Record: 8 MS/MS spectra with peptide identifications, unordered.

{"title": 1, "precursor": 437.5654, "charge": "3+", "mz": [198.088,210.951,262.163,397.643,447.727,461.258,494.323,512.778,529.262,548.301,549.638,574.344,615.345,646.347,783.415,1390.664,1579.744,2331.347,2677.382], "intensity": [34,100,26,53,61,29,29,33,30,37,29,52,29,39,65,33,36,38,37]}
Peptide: NTALQHSQAVNK, 90%
Fragment matches: y7 783.415, y8-NH3(2+) 447.727, y6 646.347, y10(2+) 548.301, b2-H2O 198.088, y9(2+) 512.778

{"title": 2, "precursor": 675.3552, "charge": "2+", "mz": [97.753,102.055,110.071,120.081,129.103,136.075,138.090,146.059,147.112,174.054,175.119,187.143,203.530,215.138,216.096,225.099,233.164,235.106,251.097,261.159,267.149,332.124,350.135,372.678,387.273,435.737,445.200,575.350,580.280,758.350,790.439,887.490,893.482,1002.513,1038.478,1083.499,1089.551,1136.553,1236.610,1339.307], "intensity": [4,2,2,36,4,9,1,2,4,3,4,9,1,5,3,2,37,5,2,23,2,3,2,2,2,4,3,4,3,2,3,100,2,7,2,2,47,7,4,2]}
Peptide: LFSDPNTSTVLR, 99%
Fragment matches: y8 887.490, y10 1089.551, a2 233.164, imm F 120.081, b2 261.159, y9 1002.513, internal FS 235.106, y11 1236.610, y1 175.119, y8-NH3(2+) 435.737, y5 575.350, y7 790.439, internal NT 216.096, internal FSD-H2O 332.124, internal FSD 350.135, y3 387.273

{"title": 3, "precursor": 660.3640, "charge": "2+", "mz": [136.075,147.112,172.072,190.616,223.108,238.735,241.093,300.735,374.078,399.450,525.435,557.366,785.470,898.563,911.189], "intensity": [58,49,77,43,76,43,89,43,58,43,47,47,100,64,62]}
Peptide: NGSYLDLPLSIK, 90%
Fragment matches: y7 785.470, b3-H2O 241.093, b2 172.072, y8 898.563, imm Y 136.075, y1 147.112, y5 557.366

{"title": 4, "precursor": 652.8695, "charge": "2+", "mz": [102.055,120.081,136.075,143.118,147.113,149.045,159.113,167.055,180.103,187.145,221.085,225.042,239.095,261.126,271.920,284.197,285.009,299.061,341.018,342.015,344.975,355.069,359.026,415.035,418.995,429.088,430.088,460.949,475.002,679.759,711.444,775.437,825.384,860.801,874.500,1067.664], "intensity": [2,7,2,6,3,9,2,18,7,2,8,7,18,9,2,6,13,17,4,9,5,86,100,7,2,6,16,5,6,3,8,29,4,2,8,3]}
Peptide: GILM(ox)VPM(ox)GLTLK, 90%
Fragment matches: y7 775.437, y8 874.500, y7-CH4SO 711.444, a2 143.118, b3 284.197, y1 147.113

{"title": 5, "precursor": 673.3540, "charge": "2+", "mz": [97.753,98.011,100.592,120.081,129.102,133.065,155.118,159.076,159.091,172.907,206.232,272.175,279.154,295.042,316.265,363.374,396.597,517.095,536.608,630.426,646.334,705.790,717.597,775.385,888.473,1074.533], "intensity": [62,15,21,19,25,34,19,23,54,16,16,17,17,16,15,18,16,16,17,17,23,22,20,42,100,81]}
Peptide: SAIWLEEVDGVK, 90%
Fragment matches: y8 888.473, y9 1074.533, imm W 159.091, y7 775.385, y1-H2O 129.102, y6 646.334, b2 159.076

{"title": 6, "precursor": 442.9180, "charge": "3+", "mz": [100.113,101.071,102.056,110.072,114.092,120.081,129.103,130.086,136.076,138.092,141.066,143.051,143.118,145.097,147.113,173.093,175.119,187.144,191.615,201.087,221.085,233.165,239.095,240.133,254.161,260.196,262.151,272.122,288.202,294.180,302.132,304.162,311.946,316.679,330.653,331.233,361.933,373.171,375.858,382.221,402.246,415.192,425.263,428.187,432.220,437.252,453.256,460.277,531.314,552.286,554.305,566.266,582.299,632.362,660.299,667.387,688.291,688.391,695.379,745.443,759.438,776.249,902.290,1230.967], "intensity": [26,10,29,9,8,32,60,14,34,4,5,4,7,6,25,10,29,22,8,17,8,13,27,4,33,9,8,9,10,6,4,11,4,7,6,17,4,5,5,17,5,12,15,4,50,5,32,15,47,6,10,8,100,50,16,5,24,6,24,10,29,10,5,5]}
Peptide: RPQAELTAEALK, 99%
Fragment matches: b5 582.299, y1-H2O 129.103, y6 632.362, y5 531.314, b2 254.161, b4 453.256, imm E 102.056, y1 147.113, b6 695.379, y3 331.233, b3 382.221, y4 460.277, a4 425.263, y1-NH3 130.086, y7 745.443, imm Q 101.071, a5 554.305, y2 260.196, internal AEA 272.122, b3(2+) 191.615, y6(2+) 316.679, internal TAEA 373.171, a6 667.387, internal TAE 302.132

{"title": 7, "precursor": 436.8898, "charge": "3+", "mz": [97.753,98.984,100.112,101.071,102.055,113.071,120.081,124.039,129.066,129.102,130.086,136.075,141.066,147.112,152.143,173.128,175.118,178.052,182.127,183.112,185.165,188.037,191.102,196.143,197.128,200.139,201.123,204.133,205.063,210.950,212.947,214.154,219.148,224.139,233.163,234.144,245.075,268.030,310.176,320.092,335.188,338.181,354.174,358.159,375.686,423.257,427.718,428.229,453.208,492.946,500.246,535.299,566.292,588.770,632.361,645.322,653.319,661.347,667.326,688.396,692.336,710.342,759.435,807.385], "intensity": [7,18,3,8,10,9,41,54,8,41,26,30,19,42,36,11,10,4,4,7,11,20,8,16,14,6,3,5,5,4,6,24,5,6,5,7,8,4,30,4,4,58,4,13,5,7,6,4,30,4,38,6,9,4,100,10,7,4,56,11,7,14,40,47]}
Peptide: KANGEVGSLDYR, 99%
Fragment matches: y2 338.181, b5 500.246, imm Y 136.075, y3 453.208, y6 710.342, y1 175.118, imm E 102.055, y4 566.292, y6-H2O 692.336, y5 653.319, b2-NH3 183.112, b2 200.139, b4-NH3 354.174, b2-H2O 182.127

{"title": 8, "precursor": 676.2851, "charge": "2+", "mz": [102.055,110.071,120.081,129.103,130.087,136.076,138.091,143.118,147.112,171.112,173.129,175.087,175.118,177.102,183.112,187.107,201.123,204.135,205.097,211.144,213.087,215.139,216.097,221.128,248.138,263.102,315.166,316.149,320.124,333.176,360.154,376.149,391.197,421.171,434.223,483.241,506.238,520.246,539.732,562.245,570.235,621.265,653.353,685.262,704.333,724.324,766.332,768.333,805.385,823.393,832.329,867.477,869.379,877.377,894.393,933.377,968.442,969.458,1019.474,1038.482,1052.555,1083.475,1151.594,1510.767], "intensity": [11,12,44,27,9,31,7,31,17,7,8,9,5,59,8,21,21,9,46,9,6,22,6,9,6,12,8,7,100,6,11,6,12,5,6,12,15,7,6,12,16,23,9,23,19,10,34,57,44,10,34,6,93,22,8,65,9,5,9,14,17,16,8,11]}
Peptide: GFDVTFDTM(ox)M(ox)R, 99%
Fragment matches: b3 320.124, y7-CH4SO 869.379, y7 933.377, a2 177.102, y6-CH4SO 768.333, b2 205.097, imm F 120.081, y6 832.329, y5-CH4SO 621.265, y5 685.262, y4 570.235, y9-CH4SO 1083.475, y4-CH4SO 506.238, y8-CH4SO 968.442, internal DVT 316.149, y1 175.118

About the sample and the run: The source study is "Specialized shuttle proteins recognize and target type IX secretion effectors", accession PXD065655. Origin (species): Flavobacterium johnsoniae. enzyme=trypsin. The data come from Q Exactive Plus. Fragments with a clear isotope pattern were recalculated as singly charged ions.